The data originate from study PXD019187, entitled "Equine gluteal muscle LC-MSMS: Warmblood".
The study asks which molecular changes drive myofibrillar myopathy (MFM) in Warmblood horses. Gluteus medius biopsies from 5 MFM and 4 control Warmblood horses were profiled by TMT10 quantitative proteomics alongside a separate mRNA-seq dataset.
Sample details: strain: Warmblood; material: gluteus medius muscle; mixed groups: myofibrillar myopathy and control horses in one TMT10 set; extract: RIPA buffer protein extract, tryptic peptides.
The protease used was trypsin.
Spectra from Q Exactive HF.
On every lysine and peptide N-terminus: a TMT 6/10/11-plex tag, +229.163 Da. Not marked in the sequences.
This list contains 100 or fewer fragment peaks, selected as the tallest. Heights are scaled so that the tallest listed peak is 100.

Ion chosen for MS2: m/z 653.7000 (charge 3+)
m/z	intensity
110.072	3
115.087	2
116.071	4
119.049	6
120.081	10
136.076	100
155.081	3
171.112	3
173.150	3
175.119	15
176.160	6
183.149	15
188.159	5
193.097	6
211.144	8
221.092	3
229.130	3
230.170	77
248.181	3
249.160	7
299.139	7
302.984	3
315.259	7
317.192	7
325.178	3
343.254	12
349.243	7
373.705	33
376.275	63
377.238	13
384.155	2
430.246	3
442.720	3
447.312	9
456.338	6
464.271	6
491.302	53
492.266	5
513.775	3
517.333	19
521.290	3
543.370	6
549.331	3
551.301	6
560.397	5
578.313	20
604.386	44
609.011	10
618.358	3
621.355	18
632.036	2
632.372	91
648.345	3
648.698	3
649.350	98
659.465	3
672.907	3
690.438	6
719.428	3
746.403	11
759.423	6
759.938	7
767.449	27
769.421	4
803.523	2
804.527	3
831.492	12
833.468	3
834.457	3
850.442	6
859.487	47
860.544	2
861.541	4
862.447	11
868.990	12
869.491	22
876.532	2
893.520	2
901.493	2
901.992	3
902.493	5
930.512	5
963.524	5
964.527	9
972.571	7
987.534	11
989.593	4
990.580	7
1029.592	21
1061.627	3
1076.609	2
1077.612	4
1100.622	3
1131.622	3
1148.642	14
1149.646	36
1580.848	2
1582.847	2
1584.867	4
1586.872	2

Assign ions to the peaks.
376.275 -> y1, 491.302 -> y2, 604.386 -> y3, 767.449 -> y4, 930.512 -> y5, 987.534 -> y6, 1100.622 -> y7, 377.238 -> b1, 464.271 -> b2, 521.290 -> b3, 578.313 -> b4, 649.350 -> b5, 746.403 -> b6, 859.487 -> b7, 972.571 -> b8, 1029.592 -> b9, 349.243 -> a1, 621.355 -> a5, 831.492 -> a7, 171.112 -> int(LG), 183.149 -> int(PI-CO), 193.097 -> int(GY-CO), 211.144 -> int(PI), 221.092 -> int(GY), 384.155 -> int(GYY), 120.081 -> imm F, 136.076 -> imm Y, 230.170 -> cleaved tag

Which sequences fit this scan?
FSGGAPILGYYIDK
Assignment confidence: near certain

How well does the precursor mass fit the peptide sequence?
The error is -7.0 ppm relative to the theoretical m/z of 653.7046.

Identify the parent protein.
Myomesin 2 (MYOM2, F7AS17), residues 736 to 749.